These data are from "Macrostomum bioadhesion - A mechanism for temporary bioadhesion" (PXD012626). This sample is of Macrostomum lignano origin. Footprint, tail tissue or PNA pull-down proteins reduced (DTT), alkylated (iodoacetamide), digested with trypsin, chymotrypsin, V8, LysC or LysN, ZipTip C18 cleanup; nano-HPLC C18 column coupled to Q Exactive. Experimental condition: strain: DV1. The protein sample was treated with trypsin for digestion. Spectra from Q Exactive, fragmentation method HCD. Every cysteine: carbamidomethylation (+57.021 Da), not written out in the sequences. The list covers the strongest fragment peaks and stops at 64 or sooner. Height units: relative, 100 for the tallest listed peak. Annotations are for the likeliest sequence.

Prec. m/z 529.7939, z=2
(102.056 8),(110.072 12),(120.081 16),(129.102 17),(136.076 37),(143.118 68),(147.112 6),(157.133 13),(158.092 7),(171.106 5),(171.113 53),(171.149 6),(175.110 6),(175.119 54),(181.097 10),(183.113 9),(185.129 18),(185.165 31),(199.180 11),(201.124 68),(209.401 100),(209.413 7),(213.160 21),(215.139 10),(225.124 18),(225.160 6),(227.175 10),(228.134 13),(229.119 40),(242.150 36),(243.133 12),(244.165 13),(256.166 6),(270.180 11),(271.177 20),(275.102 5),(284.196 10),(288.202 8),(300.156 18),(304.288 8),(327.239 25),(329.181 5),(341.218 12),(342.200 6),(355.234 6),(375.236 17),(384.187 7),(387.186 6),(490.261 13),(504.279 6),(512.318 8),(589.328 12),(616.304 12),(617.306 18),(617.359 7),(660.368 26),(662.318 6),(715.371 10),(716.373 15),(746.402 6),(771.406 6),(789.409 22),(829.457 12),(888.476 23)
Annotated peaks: {"175.119": "y1", "375.236": "y3", "490.261": "y4", "589.328": "y5", "660.368": "y6", "789.409": "y7", "888.476": "y8", "171.113": "b2", "270.180": "b3", "158.092": "y1-NH3", "771.406": "y7-H2O", "143.118": "a2", "300.156": "int VEA", "102.056": "E immonium"}
Likeliest peptide: AVVEAVDLSR
Reliability: very high
Molecular formula: C45H79N13O16; Calculated mass: 1057.5768 Da; Precursor mass error: -3.3 ppm; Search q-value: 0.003; Order taken from the database: A1-V2, L8-S9